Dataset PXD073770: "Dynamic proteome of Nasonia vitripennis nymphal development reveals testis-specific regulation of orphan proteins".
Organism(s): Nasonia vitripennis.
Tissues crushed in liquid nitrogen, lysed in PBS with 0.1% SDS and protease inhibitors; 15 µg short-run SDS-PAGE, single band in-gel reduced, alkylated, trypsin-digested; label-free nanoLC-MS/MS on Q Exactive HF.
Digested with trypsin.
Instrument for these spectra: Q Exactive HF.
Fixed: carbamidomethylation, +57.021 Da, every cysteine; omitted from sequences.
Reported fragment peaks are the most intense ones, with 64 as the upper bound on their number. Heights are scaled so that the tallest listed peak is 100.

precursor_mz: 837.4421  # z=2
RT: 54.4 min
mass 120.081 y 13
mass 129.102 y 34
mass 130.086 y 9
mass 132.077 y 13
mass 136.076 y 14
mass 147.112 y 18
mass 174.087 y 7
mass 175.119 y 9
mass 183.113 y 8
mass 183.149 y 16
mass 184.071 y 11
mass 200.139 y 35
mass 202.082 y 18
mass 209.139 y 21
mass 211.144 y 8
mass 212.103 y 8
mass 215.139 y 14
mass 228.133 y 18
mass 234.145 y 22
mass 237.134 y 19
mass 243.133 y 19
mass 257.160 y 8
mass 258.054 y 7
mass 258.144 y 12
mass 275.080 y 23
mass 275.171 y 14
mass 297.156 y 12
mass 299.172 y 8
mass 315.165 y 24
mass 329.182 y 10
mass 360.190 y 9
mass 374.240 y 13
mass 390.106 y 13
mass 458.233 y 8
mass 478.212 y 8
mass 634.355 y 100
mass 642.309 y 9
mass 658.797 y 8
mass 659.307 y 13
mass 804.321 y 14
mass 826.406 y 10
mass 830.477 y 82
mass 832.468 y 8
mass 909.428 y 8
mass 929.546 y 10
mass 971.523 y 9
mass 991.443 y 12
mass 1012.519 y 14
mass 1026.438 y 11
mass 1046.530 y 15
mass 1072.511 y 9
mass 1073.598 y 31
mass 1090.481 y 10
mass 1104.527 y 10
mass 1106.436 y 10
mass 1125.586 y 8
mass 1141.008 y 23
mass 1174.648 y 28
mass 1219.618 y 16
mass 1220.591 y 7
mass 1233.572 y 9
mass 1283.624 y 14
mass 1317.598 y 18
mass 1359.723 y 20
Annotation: y1 +K (147.112) | y2 +Q (275.171) | y3 +V (374.240) | y5 +PY (634.355) | y7 +PV (830.477) | y8 +V (929.546) | y10 +GS (1073.598) | y11 +T (1174.648) | y13 +GQ (1359.723) | b2 +NS (202.082) | b3 +L (315.165) | y1-H2O (129.102) | y1-NH3 (130.086) | y2-H2O (257.160) | y2-NH3 (258.144) | b2-H2O (184.071) | b3-H2O (297.156) | b9-H2O (826.406) | b13-NH3 (1283.624) | a2 (174.087) | int. VQ-CO (200.139) | int. VQ (228.133) | int. LGQ (299.172) | int. VPY (360.190) | imm. Y (136.076)
Best hit: NSLGQTGSVPVPYVQK 0.90
Calculated monoisotopic mass: 1672.8784 Da; Error: -5.2 ppm; Explained intensity: 54%; Bond coverage: 10 of 15; From protein: Adapter molecule Crk (100119269, A0A7M7G2D6); Residues: 149-164; Taxon: Nasonia vitripennis; Residues whose order the peaks leave open: N1-S2, G4-Q5, G7-S8, P10-V11, P12-Y13